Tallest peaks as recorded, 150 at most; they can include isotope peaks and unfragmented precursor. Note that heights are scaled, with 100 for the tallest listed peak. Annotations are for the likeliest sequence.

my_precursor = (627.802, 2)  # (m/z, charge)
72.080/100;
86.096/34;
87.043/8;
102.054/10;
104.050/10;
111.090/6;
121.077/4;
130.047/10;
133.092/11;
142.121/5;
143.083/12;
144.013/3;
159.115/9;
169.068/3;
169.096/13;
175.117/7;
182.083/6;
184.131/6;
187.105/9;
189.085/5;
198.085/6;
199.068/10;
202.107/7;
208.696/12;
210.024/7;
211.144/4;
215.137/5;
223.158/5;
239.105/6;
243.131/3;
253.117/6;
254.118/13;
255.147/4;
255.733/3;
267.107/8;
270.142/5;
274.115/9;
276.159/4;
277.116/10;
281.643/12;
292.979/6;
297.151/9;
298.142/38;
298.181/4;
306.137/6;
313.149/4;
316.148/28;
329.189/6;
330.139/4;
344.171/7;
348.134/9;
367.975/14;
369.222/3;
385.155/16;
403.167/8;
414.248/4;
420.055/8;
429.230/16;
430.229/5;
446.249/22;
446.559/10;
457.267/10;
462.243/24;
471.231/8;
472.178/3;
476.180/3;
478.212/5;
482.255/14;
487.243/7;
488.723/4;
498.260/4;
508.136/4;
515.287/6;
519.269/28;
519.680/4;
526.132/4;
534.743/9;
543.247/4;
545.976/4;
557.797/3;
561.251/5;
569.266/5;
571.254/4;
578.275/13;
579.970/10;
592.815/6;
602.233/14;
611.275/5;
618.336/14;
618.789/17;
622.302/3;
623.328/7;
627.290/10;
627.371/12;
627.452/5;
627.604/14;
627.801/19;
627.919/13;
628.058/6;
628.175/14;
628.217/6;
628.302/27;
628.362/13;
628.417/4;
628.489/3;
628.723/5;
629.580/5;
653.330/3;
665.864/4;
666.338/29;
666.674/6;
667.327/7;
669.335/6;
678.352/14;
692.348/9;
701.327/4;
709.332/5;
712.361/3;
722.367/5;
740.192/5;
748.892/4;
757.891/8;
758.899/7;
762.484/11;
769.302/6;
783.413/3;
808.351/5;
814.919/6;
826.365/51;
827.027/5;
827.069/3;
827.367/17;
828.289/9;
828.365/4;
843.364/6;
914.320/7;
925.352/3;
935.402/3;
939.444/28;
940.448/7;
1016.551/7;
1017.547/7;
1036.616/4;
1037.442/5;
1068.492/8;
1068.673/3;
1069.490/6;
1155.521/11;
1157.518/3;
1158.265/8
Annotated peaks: 175.117 -> y1; 462.243 -> y3; 519.269 -> y4; 666.338 -> y5; 826.365 -> y6; 939.444 -> y7; 1068.492 -> y8; 534.743 -> y8++; 1155.521 -> y9; 578.275 -> y9++; 187.105 -> b2; 316.148 -> b3; 429.230 -> b4; 344.171 -> y2-NH3; 808.351 -> y6-H2O; 569.266 -> y9-H2O++; 169.096 -> b2-H2O; 298.142 -> b3-H2O; 571.254 -> b5-H2O; 159.115 -> a2; 618.789 -> precursor-H2O++; 627.801 -> precursor++; 215.137 -> int. EL-CO; 243.131 -> int. EL; 478.212 -> int. LC[+57.0215]FG; 72.080 -> imm(V); 86.096 -> imm(L/I); 102.054 -> imm(E); 430.229 -> b4 isotope; 827.367 -> y6 isotope; 828.365 -> y6 2nd isotope; 940.448 -> y7 isotope; 1069.490 -> y8 isotope
Candidates, best first:
1) VSELC[+57.0215]FGTWR 99%
Mods: carbamidomethylation on C5; Chemical formula: C56H83N15O16S; Calculated monoisotopic mass: 1253.5863 Da; Matched intensity: 41%; Bond coverage: 8 of 9; Protein's organism: Haloferax mediterranei; Stretches of unproven order: T8-W9

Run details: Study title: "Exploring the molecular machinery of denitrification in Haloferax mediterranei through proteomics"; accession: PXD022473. The sample was sourced from Haloferax mediterranei ATCC 33500. Recorded for this sample: strain: R-4 (ATCC 33500); material: membrane fraction (detergent micelles); genotype: wild type; treatment: anaerobic with 50 mM nitrate (denitrifying); time: 6 days anaerobic incubation; medium: 20% salt water with 0.5% yeast extract; extract: Triton X-100 solubilised membrane proteins; method: reversed-phase peptide LC, positive ESI QTOF, Auto MS/MS. Protease for the digest: trypsin. Method used for fragmentation: CID.